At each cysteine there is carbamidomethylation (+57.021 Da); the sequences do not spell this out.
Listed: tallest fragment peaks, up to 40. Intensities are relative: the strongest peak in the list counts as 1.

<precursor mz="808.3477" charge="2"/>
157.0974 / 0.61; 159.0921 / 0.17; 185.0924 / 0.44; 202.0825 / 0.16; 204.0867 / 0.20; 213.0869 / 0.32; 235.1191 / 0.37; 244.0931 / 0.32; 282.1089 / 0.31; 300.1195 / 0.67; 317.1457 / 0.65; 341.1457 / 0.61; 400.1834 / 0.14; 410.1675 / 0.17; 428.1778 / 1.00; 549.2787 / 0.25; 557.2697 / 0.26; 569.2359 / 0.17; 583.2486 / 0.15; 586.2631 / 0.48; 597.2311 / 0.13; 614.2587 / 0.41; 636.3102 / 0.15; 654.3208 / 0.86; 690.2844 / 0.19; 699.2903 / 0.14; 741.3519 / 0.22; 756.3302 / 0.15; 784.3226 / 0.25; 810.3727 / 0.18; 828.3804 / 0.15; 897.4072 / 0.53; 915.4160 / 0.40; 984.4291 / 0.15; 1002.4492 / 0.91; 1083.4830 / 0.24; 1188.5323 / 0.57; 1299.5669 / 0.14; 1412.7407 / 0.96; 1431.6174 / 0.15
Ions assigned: 157.0974 (a2), 159.0921 (imm. W), 185.0924 (b2), 202.0825 (internal-SN), 213.0869 (internal-PD), 235.1191 (internal-PH), 244.0931 (internal-DQ), 282.1089 (b3-18), 300.1195 (b3), 341.1457 (internal-PDQ), 400.1834 (a4), 410.1675 (b4-18), 428.1778 (b4), 549.2787 (internal-PHSNI), 557.2697 (y5), 586.2631 (a5), 597.2311 (b5-17), 614.2587 (b5), 636.3102 (y6-18), 654.3208 (y6), 690.2844 (b13-18^2), 699.2903 (b13^2), 741.3519 (y7), 756.3302 (y14-17^2), 810.3727 (y8-18), 828.3804 (y8), 897.4072 (y9-18), 915.4160 (y9), 984.4291 (y10-18), 1002.4492 (y10), 1188.5323 (y11), 1299.5669 (y12-17), 1431.6174 (y13)
Peptide call: SPDQWSSSSPHSNIS
Match confidence: very likely
Modified residues: none
Error: -6.3 ppm
Organism: Mus musculus
Measured neutral mass: 1614.681 Da
Stretches of unproven order: S1-P2, H11-N13, I14-S15

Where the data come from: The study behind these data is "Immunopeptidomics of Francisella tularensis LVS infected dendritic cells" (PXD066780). The peptides were measured without protease digestion. Instrument used: Q Exactive.